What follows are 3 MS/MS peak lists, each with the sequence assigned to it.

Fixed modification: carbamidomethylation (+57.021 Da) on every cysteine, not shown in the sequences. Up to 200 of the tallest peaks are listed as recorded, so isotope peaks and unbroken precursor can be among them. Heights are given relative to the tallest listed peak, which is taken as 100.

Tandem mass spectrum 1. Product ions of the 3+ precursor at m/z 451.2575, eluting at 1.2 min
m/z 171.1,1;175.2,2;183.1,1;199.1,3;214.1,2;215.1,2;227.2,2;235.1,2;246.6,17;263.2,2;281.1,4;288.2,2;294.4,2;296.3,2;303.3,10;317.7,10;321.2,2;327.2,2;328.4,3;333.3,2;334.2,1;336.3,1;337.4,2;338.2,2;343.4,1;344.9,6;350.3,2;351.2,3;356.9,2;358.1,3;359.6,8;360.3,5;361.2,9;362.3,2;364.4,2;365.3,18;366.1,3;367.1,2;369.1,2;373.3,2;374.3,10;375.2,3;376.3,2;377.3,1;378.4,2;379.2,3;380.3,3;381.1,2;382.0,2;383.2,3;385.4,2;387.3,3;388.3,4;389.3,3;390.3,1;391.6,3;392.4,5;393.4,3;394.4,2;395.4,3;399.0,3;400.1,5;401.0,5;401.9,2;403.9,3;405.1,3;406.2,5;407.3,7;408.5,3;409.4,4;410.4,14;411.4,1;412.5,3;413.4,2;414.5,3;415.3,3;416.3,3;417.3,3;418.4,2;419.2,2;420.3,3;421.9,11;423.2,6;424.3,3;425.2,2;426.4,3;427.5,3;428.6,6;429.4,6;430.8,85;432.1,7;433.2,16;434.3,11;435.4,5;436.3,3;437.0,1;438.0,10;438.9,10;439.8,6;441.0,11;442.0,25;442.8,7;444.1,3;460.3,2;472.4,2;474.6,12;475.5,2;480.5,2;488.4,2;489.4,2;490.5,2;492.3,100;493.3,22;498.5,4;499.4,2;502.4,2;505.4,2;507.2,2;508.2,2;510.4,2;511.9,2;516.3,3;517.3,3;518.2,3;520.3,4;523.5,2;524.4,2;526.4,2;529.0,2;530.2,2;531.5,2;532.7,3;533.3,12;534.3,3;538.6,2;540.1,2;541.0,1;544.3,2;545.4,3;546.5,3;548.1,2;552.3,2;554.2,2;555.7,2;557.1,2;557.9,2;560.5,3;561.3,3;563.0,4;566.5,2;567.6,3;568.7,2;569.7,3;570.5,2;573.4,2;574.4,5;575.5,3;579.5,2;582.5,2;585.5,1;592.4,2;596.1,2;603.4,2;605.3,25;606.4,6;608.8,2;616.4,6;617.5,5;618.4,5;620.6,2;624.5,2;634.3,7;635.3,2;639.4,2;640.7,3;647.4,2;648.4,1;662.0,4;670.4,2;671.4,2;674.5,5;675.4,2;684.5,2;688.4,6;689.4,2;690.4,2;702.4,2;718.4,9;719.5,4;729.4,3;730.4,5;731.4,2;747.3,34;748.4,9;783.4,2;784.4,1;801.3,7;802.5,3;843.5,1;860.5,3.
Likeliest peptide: VNYGVTLLPTFK
Probability correct: 0.99
Order taken from the database: V1-V5, P9-K12
Annotated peaks: 246.6 [y4++], 303.3 [y5++], 317.7 [b6++], 365.3 [b7-H2O++], 374.3 [b7++], 410.4 [y7++], 421.9 [b8-H2O++], 430.8 [b8++], 492.3 [y4+], 493.3 [y4+ isotope], 533.3 [b5+], 534.3 [b5+ isotope], 605.3 [y5+], 606.4 [y5+ isotope], 634.3 [b6+], 635.3 [b6+ isotope], 718.4 [y6+], 719.5 [y6+ isotope], 747.3 [b7+], 748.4 [b7+ isotope], 860.5 [b8+]

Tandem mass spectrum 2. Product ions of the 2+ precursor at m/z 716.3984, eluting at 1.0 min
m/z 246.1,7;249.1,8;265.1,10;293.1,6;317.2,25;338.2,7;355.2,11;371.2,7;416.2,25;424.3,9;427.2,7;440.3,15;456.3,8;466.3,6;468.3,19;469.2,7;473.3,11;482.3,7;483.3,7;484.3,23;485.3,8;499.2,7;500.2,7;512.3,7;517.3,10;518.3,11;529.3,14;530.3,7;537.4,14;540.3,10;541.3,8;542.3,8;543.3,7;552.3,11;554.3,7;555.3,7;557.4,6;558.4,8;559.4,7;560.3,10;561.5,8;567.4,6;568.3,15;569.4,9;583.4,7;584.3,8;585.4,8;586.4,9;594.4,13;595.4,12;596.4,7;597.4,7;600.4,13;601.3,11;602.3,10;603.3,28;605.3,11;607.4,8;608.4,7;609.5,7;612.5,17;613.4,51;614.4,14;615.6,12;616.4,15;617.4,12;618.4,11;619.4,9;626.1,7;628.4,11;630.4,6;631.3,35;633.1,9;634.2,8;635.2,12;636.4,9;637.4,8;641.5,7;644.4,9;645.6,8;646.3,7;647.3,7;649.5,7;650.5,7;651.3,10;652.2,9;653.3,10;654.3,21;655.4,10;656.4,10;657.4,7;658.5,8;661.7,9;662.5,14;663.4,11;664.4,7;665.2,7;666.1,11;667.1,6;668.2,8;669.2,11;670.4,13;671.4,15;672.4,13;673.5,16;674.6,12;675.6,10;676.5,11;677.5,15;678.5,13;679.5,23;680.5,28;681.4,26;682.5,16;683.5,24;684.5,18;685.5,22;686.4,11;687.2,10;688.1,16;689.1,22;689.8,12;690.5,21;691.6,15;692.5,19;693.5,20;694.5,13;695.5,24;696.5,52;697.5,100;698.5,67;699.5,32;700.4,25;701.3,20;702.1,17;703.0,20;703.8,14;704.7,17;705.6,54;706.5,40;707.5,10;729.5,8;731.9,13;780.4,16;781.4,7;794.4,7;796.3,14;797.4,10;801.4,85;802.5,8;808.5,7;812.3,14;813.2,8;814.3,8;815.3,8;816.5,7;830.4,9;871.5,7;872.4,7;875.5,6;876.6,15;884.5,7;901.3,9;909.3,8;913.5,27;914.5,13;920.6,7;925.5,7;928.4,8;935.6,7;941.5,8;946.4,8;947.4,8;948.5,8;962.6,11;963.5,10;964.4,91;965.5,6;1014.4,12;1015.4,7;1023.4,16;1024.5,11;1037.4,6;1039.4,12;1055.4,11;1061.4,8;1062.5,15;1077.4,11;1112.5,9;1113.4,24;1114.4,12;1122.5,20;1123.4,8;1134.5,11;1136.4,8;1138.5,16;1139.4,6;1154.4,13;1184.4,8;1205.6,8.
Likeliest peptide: LLAGLYSPGSGQIR
Probability correct: 0.99
Order taken from the database: S7-P8, Q12-R14
Annotated peaks: 355.2 [b4+], 416.2 [y3+], 440.3 [a5+], 468.3 [b5+], 469.2 [b5+ isotope], 473.3 [y4+], 542.3 [y5-H2O+], 560.3 [y5+], 603.3 [a6+ or y12++], 613.4 [b6-H2O+], 614.4 [b6-H2O+ isotope], 631.3 [b6+], 801.4 [y8+], 802.5 [y8+ isotope], 815.3 [b8+], 872.4 [b9+], 941.5 [b10-H2O+], 964.4 [y9+], 965.5 [y9+ isotope], 1077.4 [y10+], 1134.5 [y11+], 1205.6 [y12+]

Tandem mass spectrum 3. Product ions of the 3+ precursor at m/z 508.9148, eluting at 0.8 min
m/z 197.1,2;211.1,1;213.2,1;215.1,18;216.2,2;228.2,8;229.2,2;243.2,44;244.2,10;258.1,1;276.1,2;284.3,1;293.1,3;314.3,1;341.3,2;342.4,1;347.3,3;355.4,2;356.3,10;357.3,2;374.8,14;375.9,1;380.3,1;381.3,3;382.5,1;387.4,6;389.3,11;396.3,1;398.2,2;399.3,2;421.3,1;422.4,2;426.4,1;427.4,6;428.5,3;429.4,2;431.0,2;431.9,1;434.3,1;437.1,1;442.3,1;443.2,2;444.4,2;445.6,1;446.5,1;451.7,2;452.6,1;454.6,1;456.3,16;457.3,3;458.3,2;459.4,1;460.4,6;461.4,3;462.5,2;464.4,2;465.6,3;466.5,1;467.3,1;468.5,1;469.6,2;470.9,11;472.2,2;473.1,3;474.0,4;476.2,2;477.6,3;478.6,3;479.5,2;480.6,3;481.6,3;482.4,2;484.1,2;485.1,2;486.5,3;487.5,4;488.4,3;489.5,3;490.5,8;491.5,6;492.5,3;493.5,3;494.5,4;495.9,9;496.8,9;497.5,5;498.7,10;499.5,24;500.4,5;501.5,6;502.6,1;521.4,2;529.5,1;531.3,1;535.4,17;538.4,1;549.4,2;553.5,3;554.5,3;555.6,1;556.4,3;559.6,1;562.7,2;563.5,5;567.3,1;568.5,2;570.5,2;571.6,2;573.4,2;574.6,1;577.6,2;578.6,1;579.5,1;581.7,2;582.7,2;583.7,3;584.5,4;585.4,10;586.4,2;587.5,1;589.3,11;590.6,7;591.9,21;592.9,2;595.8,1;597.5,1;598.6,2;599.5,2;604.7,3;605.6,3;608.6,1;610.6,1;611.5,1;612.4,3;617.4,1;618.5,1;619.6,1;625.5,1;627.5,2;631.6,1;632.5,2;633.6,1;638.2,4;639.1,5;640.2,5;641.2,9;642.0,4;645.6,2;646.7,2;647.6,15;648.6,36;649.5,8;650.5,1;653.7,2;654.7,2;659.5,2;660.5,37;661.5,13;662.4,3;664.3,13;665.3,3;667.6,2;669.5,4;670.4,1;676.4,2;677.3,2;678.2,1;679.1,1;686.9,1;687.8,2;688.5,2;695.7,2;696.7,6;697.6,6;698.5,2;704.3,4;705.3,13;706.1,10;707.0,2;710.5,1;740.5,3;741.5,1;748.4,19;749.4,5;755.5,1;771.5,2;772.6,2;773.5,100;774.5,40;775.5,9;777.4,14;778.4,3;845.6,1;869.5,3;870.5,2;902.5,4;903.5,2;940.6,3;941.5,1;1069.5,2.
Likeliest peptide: KAWDYLYEPDPK
Probability correct: 0.99
Order taken from the database: K1-Y5, P9-D10, P11-K12
Annotated peaks: 374.8 [y6++], 389.3 [b6++], 456.3 [y4+], 457.3 [y4+ isotope], 470.9 [b7++], 535.4 [b8++], 585.4 [y5+], 586.4 [y5+ isotope], 641.2 [b10++], 664.3 [b5+], 665.3 [b5+ isotope], 748.4 [y6+], 749.4 [y6+ isotope], 777.4 [b6+], 778.4 [b6+ isotope], 940.6 [b7+], 941.5 [b7+ isotope], 1069.5 [b8+]

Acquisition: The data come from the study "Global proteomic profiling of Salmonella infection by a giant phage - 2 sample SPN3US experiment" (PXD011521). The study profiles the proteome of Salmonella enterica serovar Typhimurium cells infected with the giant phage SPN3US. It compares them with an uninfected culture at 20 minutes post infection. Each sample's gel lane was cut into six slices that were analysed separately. The protease used was trypsin. Mass spectrometer used: LTQ Orbitrap Velos. Fragment m/z values are accurate only to about 0.5.